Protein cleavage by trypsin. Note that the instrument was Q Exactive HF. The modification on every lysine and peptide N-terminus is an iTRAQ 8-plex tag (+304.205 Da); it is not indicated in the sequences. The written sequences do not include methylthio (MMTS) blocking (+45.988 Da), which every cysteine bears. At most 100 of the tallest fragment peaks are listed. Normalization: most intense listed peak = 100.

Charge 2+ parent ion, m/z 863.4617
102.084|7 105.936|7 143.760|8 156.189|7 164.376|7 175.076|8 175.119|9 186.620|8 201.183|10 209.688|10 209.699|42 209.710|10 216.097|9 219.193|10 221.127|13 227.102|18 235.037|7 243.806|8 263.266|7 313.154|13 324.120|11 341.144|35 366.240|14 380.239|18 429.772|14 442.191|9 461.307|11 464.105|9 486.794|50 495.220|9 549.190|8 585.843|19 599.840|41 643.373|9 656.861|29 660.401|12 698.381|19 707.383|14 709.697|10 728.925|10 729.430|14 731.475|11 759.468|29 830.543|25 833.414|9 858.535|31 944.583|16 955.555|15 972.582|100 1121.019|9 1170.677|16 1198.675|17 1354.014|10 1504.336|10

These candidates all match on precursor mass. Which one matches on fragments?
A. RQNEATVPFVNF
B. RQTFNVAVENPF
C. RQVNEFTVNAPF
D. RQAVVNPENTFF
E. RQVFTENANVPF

D. Matches (b and y ions) = 1 for A, 1 for B, 1 for C, 11 for D and 1 for E.

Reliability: very high
Explained peaks:
216.097 internal NT
227.102 internal PE
313.154 y2
341.144 internal NPE
442.191 internal PENT
461.307 b1
486.794 b6²⁺
599.840 b8²⁺
643.373 b3-NH3
656.861 b9²⁺
660.401 b3
698.381 b10-H2O²⁺
707.383 b10²⁺
731.475 a4
759.468 b4
830.543 a5
858.535 b5
944.583 a6
955.555 b6-NH3
972.582 b6
1170.677 a8
1198.675 b8